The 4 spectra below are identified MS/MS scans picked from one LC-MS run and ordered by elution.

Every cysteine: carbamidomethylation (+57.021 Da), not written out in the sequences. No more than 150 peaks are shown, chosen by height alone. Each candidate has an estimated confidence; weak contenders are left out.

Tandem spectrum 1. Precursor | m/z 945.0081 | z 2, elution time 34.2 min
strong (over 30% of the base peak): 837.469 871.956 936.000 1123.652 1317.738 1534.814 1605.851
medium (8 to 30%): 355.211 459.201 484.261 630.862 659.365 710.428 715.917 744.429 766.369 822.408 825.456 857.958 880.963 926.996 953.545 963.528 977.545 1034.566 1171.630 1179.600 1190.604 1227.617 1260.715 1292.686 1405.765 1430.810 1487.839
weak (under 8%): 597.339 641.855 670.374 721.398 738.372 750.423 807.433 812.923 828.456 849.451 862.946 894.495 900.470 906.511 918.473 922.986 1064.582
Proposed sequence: TNWGIGHGIKDILEAHK
Estimated probability: 0.99
Peak labels: [(355.21, "y3+"), (484.26, "y4+"), (597.34, "y5+"), (710.43, "y6+"), (825.46, "y7+"), (953.55, "y8+"), (1123.65, "y10+"), (1260.72, "y11+"), (630.86, "y11++"), (1317.74, "y12+"), (659.37, "y12++"), (1430.81, "y13+"), (715.92, "y13++"), (1487.84, "y14+"), (744.43, "y14++"), (837.47, "y15++"), (894.50, "y16++"), (459.20, "b4+"), (766.37, "b7+"), (1064.58, "b10+"), (1179.60, "b11+"), (1292.69, "b12+"), (1405.77, "b13+"), (1534.81, "b14+"), (1605.85, "b15+"), (871.96, "b16++"), (807.43, "y7-H2O+"), (828.46, "y15-H2O++"), (918.47, "b9-H2O+"), (862.95, "b16-H2O++"), (738.37, "a7+"), (936.00, "parent-H2O++")]

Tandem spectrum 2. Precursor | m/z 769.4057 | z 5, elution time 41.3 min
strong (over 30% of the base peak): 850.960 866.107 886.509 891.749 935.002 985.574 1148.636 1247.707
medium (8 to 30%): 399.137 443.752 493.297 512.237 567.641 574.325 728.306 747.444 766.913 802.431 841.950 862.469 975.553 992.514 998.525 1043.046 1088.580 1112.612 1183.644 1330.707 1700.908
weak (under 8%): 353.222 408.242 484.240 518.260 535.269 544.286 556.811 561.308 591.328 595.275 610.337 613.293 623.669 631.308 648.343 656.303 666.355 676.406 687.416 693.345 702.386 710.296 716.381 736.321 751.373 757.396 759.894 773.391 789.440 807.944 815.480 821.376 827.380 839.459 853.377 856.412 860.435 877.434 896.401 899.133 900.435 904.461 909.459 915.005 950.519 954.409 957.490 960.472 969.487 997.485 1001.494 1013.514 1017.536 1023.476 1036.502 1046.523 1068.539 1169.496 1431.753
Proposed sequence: KGSITSIQAVYVPADDLTDPAPATTFAHLDATTVLSR
Estimated probability: 0.99
Peak labels: [(676.41, "y6+"), (747.44, "y7+"), (862.47, "y8+"), (975.55, "y9+"), (1112.61, "y10+"), (556.81, "y10++"), (1183.64, "y11+"), (1330.71, "y12+"), (1431.75, "y13+"), (716.38, "y13++"), (766.91, "y14++"), (802.43, "y15++"), (1700.91, "y16+"), (850.96, "y16++"), (567.64, "y16+++"), (591.33, "y17+++"), (935.00, "y18++"), (623.67, "y18+++"), (992.51, "y19++"), (1043.05, "y20++"), (866.11, "y25+++"), (899.13, "y26+++"), (574.33, "b6+"), (687.42, "b7+"), (815.48, "b8+"), (408.24, "b8++"), (886.51, "b9+"), (443.75, "b9++"), (985.57, "b10+"), (493.30, "b10++"), (1148.64, "b11+"), (1247.71, "b12+"), (841.95, "y16-H2O++"), (757.40, "b15-NH3++"), (512.24, "PADDL internal")]

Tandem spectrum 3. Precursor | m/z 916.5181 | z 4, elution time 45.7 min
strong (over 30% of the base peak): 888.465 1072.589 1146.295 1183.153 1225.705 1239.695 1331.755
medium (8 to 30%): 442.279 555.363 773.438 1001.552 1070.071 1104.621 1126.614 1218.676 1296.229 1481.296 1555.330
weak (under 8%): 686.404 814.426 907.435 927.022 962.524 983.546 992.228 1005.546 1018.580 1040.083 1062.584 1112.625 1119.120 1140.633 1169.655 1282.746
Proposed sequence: LIESPAPGIISRRSVYEPLQTGLIAIDSMIPIGR
Estimated probability: 0.90
Peak labels: [(442.28, "y4+"), (555.36, "y5+"), (686.40, "y6+"), (773.44, "y7+"), (888.47, "y8+"), (1001.55, "y9+"), (1072.59, "y10+"), (1146.30, "y32+++"), (983.55, "b18++"), (1040.08, "b19++"), (1183.15, "b22++"), (1239.70, "b23++"), (1296.23, "b24++"), (1331.76, "b25++")]

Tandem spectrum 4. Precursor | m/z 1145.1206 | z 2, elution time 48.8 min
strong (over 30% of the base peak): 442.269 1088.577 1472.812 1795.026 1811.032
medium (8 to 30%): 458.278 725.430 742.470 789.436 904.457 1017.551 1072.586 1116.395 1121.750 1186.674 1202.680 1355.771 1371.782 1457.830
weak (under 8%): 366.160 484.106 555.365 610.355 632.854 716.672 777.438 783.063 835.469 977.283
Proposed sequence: SVYEPLQTGLIAIDSM[Oxidation]IPIGR
Estimated probability: 0.90
Peak labels: [(555.37, "y5+"), (789.44, "y7+"), (904.46, "y8+"), (1017.55, "y9+"), (1371.78, "y13+"), (1472.81, "y14+"), (1811.03, "y17+"), (1088.58, "b10+")]

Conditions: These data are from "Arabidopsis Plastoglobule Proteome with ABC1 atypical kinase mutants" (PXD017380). In terms of species, the sample is from Arabidopsis thaliana. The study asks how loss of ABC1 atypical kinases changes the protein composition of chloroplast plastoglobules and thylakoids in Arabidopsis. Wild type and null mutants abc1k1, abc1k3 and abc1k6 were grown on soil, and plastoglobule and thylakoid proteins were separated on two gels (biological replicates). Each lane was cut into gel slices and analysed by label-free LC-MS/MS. Recorded for this sample: strain: Col-0; time: 2.5 weeks growth; medium: soil, 16 hour photoperiod. Peptides were produced with trypsin as the protease. The experiment used Q Exactive as its mass spectrometer.